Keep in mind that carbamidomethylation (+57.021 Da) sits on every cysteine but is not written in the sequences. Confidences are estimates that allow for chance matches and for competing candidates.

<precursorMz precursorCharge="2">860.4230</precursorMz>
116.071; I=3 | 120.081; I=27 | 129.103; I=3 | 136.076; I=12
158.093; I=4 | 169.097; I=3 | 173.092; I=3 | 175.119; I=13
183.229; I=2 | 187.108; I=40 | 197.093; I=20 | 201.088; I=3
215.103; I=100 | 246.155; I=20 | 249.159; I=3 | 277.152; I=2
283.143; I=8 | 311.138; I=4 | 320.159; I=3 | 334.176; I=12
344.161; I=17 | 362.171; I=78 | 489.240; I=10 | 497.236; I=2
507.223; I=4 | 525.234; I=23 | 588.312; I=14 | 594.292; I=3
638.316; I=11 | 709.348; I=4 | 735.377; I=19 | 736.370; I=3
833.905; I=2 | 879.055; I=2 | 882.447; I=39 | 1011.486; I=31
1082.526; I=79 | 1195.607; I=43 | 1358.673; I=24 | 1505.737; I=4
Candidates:
  (+42.01)-TAFYLAEFFVNEAR [strong, 85%]
PTMs: acetylation on the N-terminus
Chemical formula: C82H114N18O23
Matched intensity: 97%
Cleavages seen: 11 of 13
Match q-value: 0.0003
Organism: Homo sapiens
Measured neutral mass: 1718.831 Da
Residues the ladder does not order: T1-A2, N11-E12
Annotated peaks: a1 116.07, imm(F) 120.08, imm(Y) 136.08, y1-NH3 158.09, internal-AE-CO 173.09, y1 175.12, a2 187.11, b2-H2O 197.09, internal-AE 201.09, b2 215.10, y2 246.16, internal-YL-CO 249.16, internal-YL 277.15, internal-FY-CO 283.14, internal-FY 311.14, a3 334.18, b3-H2O 344.16, b3 362.17, y4 489.24, a4 497.24, b4-H2O 507.22, b4 525.23, y5 588.31, b5 638.32, b6 709.35, y6 735.38, y7 882.45, y8 1011.49, y9 1082.53, y10 1195.61, y11 1358.67, y12 1505.74

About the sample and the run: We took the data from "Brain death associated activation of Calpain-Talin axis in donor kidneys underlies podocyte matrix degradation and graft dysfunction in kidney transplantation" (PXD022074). Species of origin: Homo sapiens. Sample conditions: run type: fraction series; material: kidney cortex biopsy, pooled; fraction: gel slice 16. Digestion: trypsin. Mass spectrometer used: Q Exactive HF.